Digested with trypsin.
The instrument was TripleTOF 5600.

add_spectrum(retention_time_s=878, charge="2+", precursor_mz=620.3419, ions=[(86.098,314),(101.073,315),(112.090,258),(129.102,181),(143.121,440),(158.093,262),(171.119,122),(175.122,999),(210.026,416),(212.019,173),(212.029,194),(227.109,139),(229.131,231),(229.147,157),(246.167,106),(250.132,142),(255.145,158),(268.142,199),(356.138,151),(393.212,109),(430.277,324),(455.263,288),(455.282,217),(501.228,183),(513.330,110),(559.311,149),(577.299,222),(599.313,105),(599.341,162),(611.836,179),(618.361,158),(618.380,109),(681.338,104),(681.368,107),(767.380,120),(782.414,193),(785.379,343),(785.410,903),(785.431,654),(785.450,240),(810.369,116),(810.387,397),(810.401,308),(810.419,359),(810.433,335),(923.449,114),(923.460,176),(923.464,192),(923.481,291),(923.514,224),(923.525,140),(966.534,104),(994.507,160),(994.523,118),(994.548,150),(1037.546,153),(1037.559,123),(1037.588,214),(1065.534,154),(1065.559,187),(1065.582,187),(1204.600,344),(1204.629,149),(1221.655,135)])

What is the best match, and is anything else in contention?
GLQRPEEIAAR (prob. 99%)

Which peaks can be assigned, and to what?
175.122 y1 +R, 430.277 y4 +IAA, 559.311 y5 +E, 785.410 y7 +PE, 393.212 y7++, 681.368 b6, 810.419 b7 +E, 923.481 b8 +I, 994.523 b9 +A, 1065.559 b10 +A, 158.093 y1-NH3, 229.131 y2-NH3, 923.514 y8-H2O, 782.414 a7, 966.534 a9, 611.836 parent-NH3++, 86.098 imm L/I

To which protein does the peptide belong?
Small ribosomal subunit protein uS5 (rpsE, A0A423V2L3), residues 169 to 179.

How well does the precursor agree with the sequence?
Theoretical m/z 620.3438; mass error -3.1 ppm.